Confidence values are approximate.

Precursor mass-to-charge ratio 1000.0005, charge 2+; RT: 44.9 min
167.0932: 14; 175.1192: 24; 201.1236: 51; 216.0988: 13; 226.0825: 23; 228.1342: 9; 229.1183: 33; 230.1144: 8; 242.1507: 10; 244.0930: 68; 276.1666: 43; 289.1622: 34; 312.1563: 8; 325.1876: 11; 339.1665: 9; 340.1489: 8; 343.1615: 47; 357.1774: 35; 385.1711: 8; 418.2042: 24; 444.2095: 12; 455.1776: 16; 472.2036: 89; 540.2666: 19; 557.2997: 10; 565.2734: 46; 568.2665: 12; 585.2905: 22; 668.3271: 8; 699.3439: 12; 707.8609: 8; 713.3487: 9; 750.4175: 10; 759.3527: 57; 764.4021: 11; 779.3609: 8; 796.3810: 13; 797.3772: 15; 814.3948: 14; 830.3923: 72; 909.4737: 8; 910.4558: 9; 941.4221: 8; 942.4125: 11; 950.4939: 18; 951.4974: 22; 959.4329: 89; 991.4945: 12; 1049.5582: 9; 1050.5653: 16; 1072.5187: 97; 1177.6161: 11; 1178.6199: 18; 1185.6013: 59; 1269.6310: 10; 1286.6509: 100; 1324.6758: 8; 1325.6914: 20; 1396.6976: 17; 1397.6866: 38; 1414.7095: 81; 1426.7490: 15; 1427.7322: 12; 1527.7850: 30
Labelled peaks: 175.1192: y1 +R, 289.1622: y2 +N, 418.2042: y3 +E, 565.2734: y4 +F, 759.3527: y5 +H(cam), 830.3923: y6 +A, 959.4329: y7 +E, 1072.5187: y8 +I, 1185.6013: y9 +L, 1286.6509: y10 +T, 1414.7095: y11 +Q, 707.8609: y11 2+, 1527.7850: y12 +L, 764.4021: y12 2+, 229.1183: b2 +DL, 343.1615: b3 +N, 472.2036: b4 +E, 585.2905: b5 +L, 713.3487: b6 +Q, 814.3948: b7 +T, 941.4221: y7-H2O, 942.4125: y7-NH3, 1269.6310: y10-NH3, 1396.6976: y11-H2O, 1397.6866: y11-NH3, 699.3439: y11-NH3 2+, 455.1776: b4-NH3, 568.2665: b5-NH3, 796.3810: b7-H2O, 909.4737: b8-H2O, 910.4558: b8-NH3, 201.1236: a2, 444.2095: a4, 991.4945: p-NH3 2+, 216.0988: int(NE-CO), 226.0825: int(NE-H2O), 228.1342: int(LN), 230.1144: int(QT), 242.1507: int(LQ), 244.0930: int(NE), 339.1665: int(LNE-H2O), 357.1774: int(LNE)
Sequence: DLNELQTLIEAH(cam)FENR, good, 90%
Mass error: +2.9 ppm
Intensity explained: 81%
Bonds covered: 14 of 15
Organism: Sus scrofa
Measured neutral mass: 1997.986 Da

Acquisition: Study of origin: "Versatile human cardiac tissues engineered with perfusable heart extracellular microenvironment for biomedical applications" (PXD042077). The sample was obtained from Sus scrofa domesticus. The sample: material: decellularized heart extracellular matrix hydrogel. The proteins underwent trypsin digestion. Data were collected with HCD fragmentation on Q Exactive HF.